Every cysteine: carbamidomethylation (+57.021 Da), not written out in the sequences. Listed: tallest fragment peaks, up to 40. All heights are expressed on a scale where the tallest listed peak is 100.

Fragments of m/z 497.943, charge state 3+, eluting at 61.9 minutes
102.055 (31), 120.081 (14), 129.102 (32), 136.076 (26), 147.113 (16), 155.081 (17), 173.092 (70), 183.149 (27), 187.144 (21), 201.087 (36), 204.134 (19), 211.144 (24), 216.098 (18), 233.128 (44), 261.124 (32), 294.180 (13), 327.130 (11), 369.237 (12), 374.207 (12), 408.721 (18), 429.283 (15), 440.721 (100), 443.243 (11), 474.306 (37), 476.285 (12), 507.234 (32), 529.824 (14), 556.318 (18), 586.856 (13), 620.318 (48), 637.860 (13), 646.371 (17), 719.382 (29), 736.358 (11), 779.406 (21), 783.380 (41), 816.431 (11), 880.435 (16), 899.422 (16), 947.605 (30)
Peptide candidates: {"AENTEPLHIALVGK": 0.90}
Modifications: none; Formula: C66H110N18O21; Share of listed intensity explained: 33%; Bonds covered: 5 of 13; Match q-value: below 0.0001; Protein: CTP synthase (pyrG, A0A6N2SFB1); Position in protein: 289-302; Neutral mass: 1490.807 Da
Annotated peaks:
y1: 147.113
y2: 204.134
y7 2+: 369.237
y9: 947.605
y9 2+: 474.306
y12 2+: 646.371
b2: 201.087
y1-H2O: 129.102
y10-H2O 2+: 529.824
y12-NH3 2+: 637.860
a2: 173.092
Imm-E: 102.055
Apparently also in the isolation window: LPYLANM(ox)R, charge 2, m/z 497.26; its peaks: b2 211.144, b3 374.207, y4 507.234, y5 620.318, y6 783.380, y7 880.435

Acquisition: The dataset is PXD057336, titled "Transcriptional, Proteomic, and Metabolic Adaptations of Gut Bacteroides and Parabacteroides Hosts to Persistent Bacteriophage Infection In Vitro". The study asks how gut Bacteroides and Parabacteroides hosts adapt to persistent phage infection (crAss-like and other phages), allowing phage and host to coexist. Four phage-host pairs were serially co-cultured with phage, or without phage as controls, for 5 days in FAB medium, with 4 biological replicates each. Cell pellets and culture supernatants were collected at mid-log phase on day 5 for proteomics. Protease for the digest: trypsin. MS/MS on Orbitrap Exploris 480, fragmentation by HCD.